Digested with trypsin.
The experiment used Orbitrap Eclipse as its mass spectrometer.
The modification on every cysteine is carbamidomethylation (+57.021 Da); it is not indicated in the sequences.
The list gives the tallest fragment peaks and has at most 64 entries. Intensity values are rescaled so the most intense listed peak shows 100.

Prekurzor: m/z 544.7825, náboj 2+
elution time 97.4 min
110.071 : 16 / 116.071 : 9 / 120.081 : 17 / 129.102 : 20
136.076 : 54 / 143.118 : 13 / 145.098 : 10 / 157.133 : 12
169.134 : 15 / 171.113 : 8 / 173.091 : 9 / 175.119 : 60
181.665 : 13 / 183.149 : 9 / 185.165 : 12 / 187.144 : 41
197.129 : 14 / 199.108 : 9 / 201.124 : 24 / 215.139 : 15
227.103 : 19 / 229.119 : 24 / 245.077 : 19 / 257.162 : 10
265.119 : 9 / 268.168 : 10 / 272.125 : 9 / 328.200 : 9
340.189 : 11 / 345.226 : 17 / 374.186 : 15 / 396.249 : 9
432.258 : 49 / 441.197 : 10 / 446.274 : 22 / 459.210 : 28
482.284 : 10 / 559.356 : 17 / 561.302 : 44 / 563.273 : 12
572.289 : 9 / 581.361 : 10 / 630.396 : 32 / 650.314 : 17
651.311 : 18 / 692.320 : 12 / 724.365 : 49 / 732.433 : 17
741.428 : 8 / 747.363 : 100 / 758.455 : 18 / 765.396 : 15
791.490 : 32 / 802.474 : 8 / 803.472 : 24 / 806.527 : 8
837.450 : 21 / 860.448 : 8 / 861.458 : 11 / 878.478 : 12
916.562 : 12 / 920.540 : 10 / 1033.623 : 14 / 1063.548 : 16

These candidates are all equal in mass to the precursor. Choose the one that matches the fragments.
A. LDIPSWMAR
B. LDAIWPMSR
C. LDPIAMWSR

Pick A, LDIPSWMAR. Matched b and y ions per candidate: 7 for A, 3 for B and 4 for C.

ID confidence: 99%
Ion assignments: 175.119 [y(1)], 563.273 [y(4)], 650.314 [y(5)], 747.363 [y(6)], 374.186 [y(6)^2+], 860.448 [y(7)], 229.119 [b(2)], 201.124 [a(2)]
Looks chimeric with: TIDEIPELYESAVR (3+), giving 215.139 [b(2)], 345.226 [y(3)], 432.258 [y(4)], 459.210 [b(4)], 561.302 [y(5)], 724.365 [y(6)], 837.450 [y(7)], 1063.548 [y(9)]